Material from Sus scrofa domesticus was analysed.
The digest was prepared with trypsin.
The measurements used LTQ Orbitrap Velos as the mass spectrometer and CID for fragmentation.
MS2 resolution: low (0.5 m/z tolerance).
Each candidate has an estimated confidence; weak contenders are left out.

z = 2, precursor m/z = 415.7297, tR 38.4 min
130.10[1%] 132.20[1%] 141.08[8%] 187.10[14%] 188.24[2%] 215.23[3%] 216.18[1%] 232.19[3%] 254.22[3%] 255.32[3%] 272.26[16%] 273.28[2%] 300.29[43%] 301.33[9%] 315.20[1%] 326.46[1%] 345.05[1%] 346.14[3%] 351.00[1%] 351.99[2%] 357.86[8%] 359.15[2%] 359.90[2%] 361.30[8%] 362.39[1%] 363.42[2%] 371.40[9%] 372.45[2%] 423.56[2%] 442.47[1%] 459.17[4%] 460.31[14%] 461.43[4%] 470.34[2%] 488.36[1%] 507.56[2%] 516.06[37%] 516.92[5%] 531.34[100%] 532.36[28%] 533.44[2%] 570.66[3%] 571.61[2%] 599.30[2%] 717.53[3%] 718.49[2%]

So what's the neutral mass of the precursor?
829.445 Da, found by subtracting 1.00728 from the m/z and multiplying the difference by 2.

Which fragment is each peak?
m/z 232.19: y2
m/z 361.30: y3
m/z 460.31: y4
m/z 531.34: y5
m/z 717.53: y6
m/z 300.29: b2
m/z 371.40: b3
m/z 215.23: y2-NH3
m/z 272.26: a2
m/z 362.39: y3 isotope
m/z 372.45: b3 isotope
m/z 461.43: y4 isotope
m/z 532.36: y5 isotope

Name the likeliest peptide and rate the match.
LWAVEGR (confident)

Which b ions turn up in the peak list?
b2 and b3.

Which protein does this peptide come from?
WD repeat domain 64 (A0A4X1TGH0), residues 795 to 801 (shared; other genes: 7).